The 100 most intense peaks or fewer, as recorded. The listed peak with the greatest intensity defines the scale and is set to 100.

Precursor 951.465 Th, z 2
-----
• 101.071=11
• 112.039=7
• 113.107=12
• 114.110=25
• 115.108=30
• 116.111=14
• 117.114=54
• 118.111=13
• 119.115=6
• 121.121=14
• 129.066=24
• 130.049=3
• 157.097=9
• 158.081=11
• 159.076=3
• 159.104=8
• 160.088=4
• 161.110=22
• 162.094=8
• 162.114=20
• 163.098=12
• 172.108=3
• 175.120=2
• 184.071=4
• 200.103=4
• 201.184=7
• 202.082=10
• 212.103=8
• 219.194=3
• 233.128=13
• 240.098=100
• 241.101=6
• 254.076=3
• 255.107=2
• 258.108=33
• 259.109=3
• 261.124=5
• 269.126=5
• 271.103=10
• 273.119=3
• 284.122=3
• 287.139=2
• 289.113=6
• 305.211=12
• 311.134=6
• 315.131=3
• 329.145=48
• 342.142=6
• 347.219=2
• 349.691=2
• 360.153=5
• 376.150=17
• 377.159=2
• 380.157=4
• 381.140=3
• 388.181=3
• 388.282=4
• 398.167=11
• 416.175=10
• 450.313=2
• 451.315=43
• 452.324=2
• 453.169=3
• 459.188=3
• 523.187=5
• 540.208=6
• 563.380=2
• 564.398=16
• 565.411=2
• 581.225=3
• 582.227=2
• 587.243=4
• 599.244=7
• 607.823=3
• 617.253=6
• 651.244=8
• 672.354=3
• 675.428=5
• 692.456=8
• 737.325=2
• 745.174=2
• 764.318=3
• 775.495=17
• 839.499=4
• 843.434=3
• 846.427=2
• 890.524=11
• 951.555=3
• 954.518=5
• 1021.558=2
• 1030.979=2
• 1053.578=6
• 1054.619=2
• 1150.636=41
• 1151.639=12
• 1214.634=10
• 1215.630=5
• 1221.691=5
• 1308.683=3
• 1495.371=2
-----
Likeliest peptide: (+42.01)-SQASNSAPYDM(+15.99)QIK(+304.21) - secure, 99%
PTMs: acetylation on the N-terminus, oxidation on M11 and an iTRAQ 8-plex tag on K14; Formula: C73[13C]7H128N21[15N]O29S; Explained intensity: 74%; Protein match: Ras-related protein Rab-1 (PTTT1_LOCUS31485, A0A8J9SAD2); Species: Phaeodactylum tricornutum; Precursor neutral mass: 1900.915 Da
Annotated peaks: 101.071 -> imm Q, 113.107 -> tag reporter, 114.110 -> tag reporter, 115.108 -> tag reporter, 116.111 -> tag reporter, 117.114 -> tag reporter, 118.111 -> tag reporter, 119.115 -> tag reporter, 121.121 -> tag reporter, 130.049 -> b1+, 159.076 -> int AS, 172.108 -> int QA-CO, 184.071 -> int SN-H2O, 200.103 -> int QA, 202.082 -> int SN, 233.128 -> int PY-CO, 240.098 -> b2-H2O+, 241.101 -> b2-H2O+ isotope, 255.107 -> int ASN-H2O, 258.108 -> b2+, 259.109 -> b2+ isotope, 261.124 -> int PY, 271.103 -> int SNS-H2O, 273.119 -> int ASN, 289.113 -> int SNS, 305.211 -> whole tag, 311.134 -> b3-H2O+, 329.145 -> b3+, 376.150 -> int PYD, 388.181 -> a4+, 398.167 -> b4-H2O+, 416.175 -> b4+, 451.315 -> y1+, 523.187 -> int PYDM(+15.99), 564.398 -> y2+, 599.244 -> b6-H2O+, 607.823 -> y7++, 617.253 -> b6+, 651.244 -> int PYDM(+15.99)Q, 675.428 -> y3-NH3+, 692.456 -> y3+, 775.495 -> y4-CH4SO+, 839.499 -> y4+, 890.524 -> y5-CH4SO+, 954.518 -> y5+, 1053.578 -> y6-CH4SO+, 1150.636 -> y7-CH4SO+, 1151.639 -> y7-CH4SO+ isotope, 1214.634 -> y7+, 1215.630 -> y7+ isotope

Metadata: The biological material was derived from Phaeodactylum tricornutum. For digestion, trypsin was used. Which instrument? LTQ Orbitrap Velos.